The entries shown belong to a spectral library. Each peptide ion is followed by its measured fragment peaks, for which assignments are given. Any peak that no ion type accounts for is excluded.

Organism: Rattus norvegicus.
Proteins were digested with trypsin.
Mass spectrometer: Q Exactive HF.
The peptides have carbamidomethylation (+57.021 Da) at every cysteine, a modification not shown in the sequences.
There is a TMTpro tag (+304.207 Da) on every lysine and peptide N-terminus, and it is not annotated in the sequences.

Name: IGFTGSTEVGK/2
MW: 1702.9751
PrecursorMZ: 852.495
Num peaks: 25
305.214 8 tag ion
390.303 8 a1
418.298 18 b1
451.320 6 y1
475.320 6 b2
508.341 16 y2
594.393 4 a3
607.410 9 y3
622.388 8 b3
723.436 7 b4
736.453 5 y4
780.457 4 b5
837.500 5 y5
867.488 4 b6
924.533 4 y6
968.537 3 b7
981.554 9 y7
1079.570 2 b8-18
1082.601 8 y8
1097.580 14 b8
1196.648 11 b9
1229.671 3 y9
1253.670 4 b10
1286.692 18 y10
1703.981 100 parent
Confidence: very high

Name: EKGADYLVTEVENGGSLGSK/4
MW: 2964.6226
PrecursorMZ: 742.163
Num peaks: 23
136.076 11 Y immonium
231.097 5 TE internal
305.214 7 tag ion
451.320 30 y1
538.352 18 y2
595.374 61 y3
708.458 11 y4
795.491 6 y5
852.511 5 y6
909.534 5 y7
1109.645 30 b5
1272.708 57 b6
1357.798 8 a7
1385.793 100 b7
1484.861 71 b8
1567.899 38 b9-18
1585.908 32 b9
1686.957 7 a10
1696.940 30 b10-18
1714.951 61 b10
1814.020 20 b11
1943.063 15 b12
2114.123 11 b14
Confidence: very high